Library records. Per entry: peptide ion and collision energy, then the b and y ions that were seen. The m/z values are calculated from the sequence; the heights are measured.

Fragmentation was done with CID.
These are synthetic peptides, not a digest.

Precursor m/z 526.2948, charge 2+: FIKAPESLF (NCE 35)
166.0863 32 <y(1)> | 261.1598 24 <b(2)> | 279.1703 7 <y(2)> | 343.6972 3 <b(6)^2> | 366.2024 3 <y(3)> | 387.2133 3 <b(7)^2> | 389.2547 11 <b(3)> | 443.7553 79 <b(8)^2> | 452.7606 4 <y(8)^2> | 460.2918 13 <b(4)>
495.2449 2 <y(4)> | 592.2977 12 <y(5)> | 663.3348 27 <y(6)> | 686.3872 9 <b(6)> | 773.4192 23 <b(7)> | 791.4298 89 <y(7)> | 886.5033 100 <b(8)> | 904.5139 3 <y(8)>

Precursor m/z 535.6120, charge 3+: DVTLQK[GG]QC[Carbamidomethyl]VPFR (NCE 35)
210.1237 2 <y(3)^2> | 215.1026 11 <b(2)> | 316.1503 5 <b(3)> | 339.6732 1 <y(5)^2> | 400.2191 2 <b(6)^2> | 403.7025 5 <y(6)^2> | 419.2401 35 <y(3)> | 429.2344 4 <b(4)> | 464.2484 16 <b(7)^2> | 518.3085 11 <y(4)>
524.7715 14 <y(7)^2> | 544.2637 2 <b(8)^2> | 557.2930 4 <b(5)> | 588.8008 17 <y(8)^2> | 593.7979 14 <b(9)^2> | 645.3428 19 <y(9)^2> | 678.3392 12 <y(5)> | 695.8666 100 <y(10)^2> | 715.8585 3 <b(11)^2> | 745.4008 2 <y(11)^2>
799.4308 2 <b(6)> | 806.3978 1 <y(6)> | 927.4894 1 <b(7)>

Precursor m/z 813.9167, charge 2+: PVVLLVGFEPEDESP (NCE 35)
296.1969 4 <b(3)> | 409.2809 8 <b(4)> | 447.1722 3 <y(4)> | 522.3650 30 <b(5)> | 621.4334 100 <b(6)> | 673.2675 57 <y(6)> | 678.4549 20 <b(7)> | 802.3101 48 <y(7)> | 825.5233 30 <b(8)> | 949.3785 4 <y(8)>
954.5659 61 <b(9)> | 1006.4000 74 <y(9)> | 1105.4684 21 <y(10)> | 1180.6613 3 <b(11)> | 1218.5525 8 <y(11)> | 1331.6366 6 <y(12)> | 1424.7307 18 <b(13)> | 1511.7628 36 <b(14)>

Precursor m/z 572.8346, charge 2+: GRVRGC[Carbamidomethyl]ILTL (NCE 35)
214.1299 7 <b(2)> | 233.1496 43 <y(2)> | 343.6794 21 <b(6)^2> | 346.2336 7 <y(3)> | 400.2214 43 <b(7)^2> | 456.7635 100 <b(8)^2> | 459.3177 29 <y(4)> | 466.2733 7 <y(8)^2> | 469.2994 21 <b(4)> | 507.2873 100 <b(9)^2>
544.3239 21 <y(9)^2> | 912.5196 7 <b(8)> | 931.5394 29 <y(8)>

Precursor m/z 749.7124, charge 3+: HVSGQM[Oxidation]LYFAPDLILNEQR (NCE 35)
237.1346 3 <b(2)> | 255.1270 1 <b(5)^2> | 303.1775 10 <y(2)> | 324.1666 4 <b(3)> | 328.6447 6 <b(6)^2> | 330.1772 3 <y(5)^2> | 381.1881 9 <b(4)> | 385.1867 14 <b(7)^2> | 386.7192 6 <y(6)^2> | 432.2201 13 <y(3)>
443.2613 1 <y(7)^2> | 466.7184 29 <b(8)^2> | 500.7747 9 <y(8)^2> | 509.2467 9 <b(5)> | 540.2526 91 <b(9)^2> | 546.2631 69 <y(4)> | 549.3011 86 <y(9)^2> | 575.7711 100 <b(10)^2> | 584.8196 29 <y(10)^2> | 624.2975 4 <b(11)^2>
656.2820 23 <b(6)> | 658.3539 21 <y(11)^2> | 659.3471 69 <y(5)> | 681.8110 16 <b(12)^2> | 738.3530 51 <b(13)^2> | 769.3661 23 <b(7)> | 772.4312 27 <y(6)> | 794.8951 43 <b(14)^2> | 796.4276 16 <y(13)^2> | 851.4371 81 <b(15)^2>
869.9453 14 <y(14)^2> | 885.5153 16 <y(7)> | 908.4586 26 <b(16)^2> | 932.4294 27 <b(8)> | 933.9745 7 <y(15)^2> | 962.4853 9 <y(16)^2> | 972.9799 31 <b(17)^2> | 1000.5422 9 <y(8)> | 1006.0013 23 <y(17)^2> | 1037.0092 21 <b(18)^2>
1055.5355 9 <y(18)^2> | 1079.4979 24 <b(9)> | 1097.5950 73 <y(9)> | 1150.5350 36 <b(10)> | 1168.6321 13 <y(10)> | 1247.5878 1 <b(11)> | 1315.7004 4 <y(11)>

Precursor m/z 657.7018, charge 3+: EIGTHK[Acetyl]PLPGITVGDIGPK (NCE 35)
243.1339 2 <b(2)> | 244.1656 1 <y(2)> | 300.1554 1 <b(3)> | 301.1870 3 <y(3)> | 343.1976 1 <y(7)^2> | 354.6874 1 <b(6)^2> | 393.7214 11 <y(8)^2> | 401.2031 1 <b(4)> | 403.2138 2 <b(7)^2> | 414.2711 8 <y(4)>
450.2635 14 <y(9)^2> | 459.7558 19 <b(8)^2> | 478.7742 2 <y(10)^2> | 508.2822 6 <b(9)^2> | 527.3006 100 <y(11)^2> | 529.2980 9 <y(5)> | 536.7929 13 <b(10)^2> | 538.2620 3 <b(5)> | 583.8426 3 <y(12)^2> | 586.3195 75 <y(6)>
593.3350 43 <b(11)^2> | 632.3690 3 <y(13)^2> | 643.8588 40 <b(12)^2> | 685.3879 33 <y(7)> | 693.3930 24 <b(13)^2> | 708.3675 3 <b(6)> | 717.4218 2 <y(14)^2> | 721.9037 7 <b(14)^2> | 779.4172 6 <b(15)^2> | 786.4356 57 <y(8)>
805.4203 4 <b(7)> | 835.9592 7 <b(16)^2> | 836.4750 4 <y(16)^2> | 864.4700 9 <b(17)^2> | 864.9858 22 <y(17)^2> | 899.5197 6 <y(9)> | 912.9963 4 <b(18)^2> | 918.5043 38 <b(8)> | 921.5278 2 <y(18)^2> | 956.5411 8 <y(10)>
1053.5939 41 <y(11)> | 1072.5786 3 <b(10)> | 1185.6626 3 <b(11)>

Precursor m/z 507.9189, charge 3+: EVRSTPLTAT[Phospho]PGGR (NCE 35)
175.1190 4 <y(1)> | 193.6110 7 <y(4)^2> | 229.1183 2 <b(2)> | 232.1404 2 <y(2)> | 284.1180 2 <y(5)^2> | 287.1532 1 <b(5)^2> | 289.1619 4 <y(3)> | 319.6365 11 <y(6)^2> | 335.6796 9 <b(6)^2> | 370.1604 33 <y(7)^2>
385.2194 7 <b(3)> | 386.2146 55 <y(4)> | 392.2216 24 <b(7)^2> | 442.7455 25 <b(8)^2> | 472.2514 8 <b(4)> | 475.2288 100 <y(9)^2> | 478.2640 18 <b(9)^2> | 525.7526 5 <y(10)^2> | 567.2286 17 <y(5)> | 568.7710 8 <b(10)^2>
569.2686 4 <y(11)^2> | 573.2991 11 <b(5)> | 617.2974 5 <b(11)^2> | 638.2657 21 <y(6)> | 645.8081 4 <b(12)^2> | 647.3192 16 <y(12)^2> | 670.3519 1 <b(6)> | 674.3188 3 <b(13)^2> | 739.3134 23 <y(7)> | 783.4359 12 <b(7)>
852.3975 1 <y(8)> | 884.4836 5 <b(8)>

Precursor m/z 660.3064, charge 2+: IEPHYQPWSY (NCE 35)
243.1339 8 <b(2)> | 269.1132 20 <y(2)> | 433.2138 3 <b(7)^2> | 455.1925 6 <y(3)> | 477.2456 5 <b(4)> | 490.7167 2 <y(7)^2> | 526.2534 14 <b(8)^2> | 539.2430 9 <y(8)^2> | 552.2453 71 <y(4)> | 569.7695 93 <b(9)^2>
603.7643 21 <y(9)^2> | 640.3090 10 <b(5)> | 680.3038 4 <y(5)> | 768.3675 100 <b(6)> | 843.3672 4 <y(6)> | 865.4203 5 <b(7)> | 1051.4996 35 <b(8)> | 1077.4789 21 <y(8)> | 1138.5316 13 <b(9)>